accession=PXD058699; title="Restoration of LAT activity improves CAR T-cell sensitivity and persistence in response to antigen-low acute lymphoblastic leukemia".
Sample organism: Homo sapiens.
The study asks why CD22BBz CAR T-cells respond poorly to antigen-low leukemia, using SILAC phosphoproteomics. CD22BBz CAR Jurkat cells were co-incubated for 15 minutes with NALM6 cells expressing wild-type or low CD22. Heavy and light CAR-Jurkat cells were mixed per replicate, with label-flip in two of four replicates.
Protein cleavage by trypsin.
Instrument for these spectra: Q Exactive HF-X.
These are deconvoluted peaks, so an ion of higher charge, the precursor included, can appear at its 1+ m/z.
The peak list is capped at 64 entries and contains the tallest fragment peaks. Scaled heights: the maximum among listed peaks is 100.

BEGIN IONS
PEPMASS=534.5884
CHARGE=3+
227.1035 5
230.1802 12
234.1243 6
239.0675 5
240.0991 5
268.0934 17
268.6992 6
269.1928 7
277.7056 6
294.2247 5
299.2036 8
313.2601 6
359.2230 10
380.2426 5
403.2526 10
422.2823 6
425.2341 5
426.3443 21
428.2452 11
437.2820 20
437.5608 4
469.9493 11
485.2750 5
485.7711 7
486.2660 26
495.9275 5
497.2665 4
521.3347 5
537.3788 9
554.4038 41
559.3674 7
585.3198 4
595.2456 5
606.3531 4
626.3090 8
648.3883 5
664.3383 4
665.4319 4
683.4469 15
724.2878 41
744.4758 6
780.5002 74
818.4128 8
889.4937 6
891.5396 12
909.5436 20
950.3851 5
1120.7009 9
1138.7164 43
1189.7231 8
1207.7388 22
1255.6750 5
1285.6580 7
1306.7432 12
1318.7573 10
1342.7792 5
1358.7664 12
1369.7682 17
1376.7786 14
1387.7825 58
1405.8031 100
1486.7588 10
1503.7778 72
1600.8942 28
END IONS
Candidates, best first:
1) S[Phospho]ES[Phospho]PK[Label:2H(4)]EPEQLR[Label:13C(6)]K[Label:2H(4)] 99%
Calculated monoisotopic mass: 1600.7446 Da
Error: -0.8 ppm
Matched intensity: 38%
Backbone bonds with an ion: 8 of 11
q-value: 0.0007
Measured neutral mass: 1600.743 Da
Order taken from the database: S1-S3, R11-K12
Marked peaks: [(269.1928, "y4-NH3^2"), (277.7056, "y4^2"), (313.2601, "y2"), (359.2230, "int. PK[Label:2H(4)]E"), (380.2426, "y9^3"), (426.3443, "y3"), (521.3347, "y8^2"), (537.3788, "y4-NH3"), (554.4038, "y4"), (585.3198, "int. PK[Label:2H(4)]EPE"), (595.2456, "b5-H3PO4"), (665.4319, "y5-H2O"), (683.4469, "y5"), (724.2878, "b6-H3PO4"), (780.5002, "y6"), (891.5396, "y7-H2O"), (909.5436, "y7"), (950.3851, "b8-H3PO4"), (1120.7009, "y9-H2O"), (1138.7164, "y9"), (1207.7388, "y10-H3PO4")]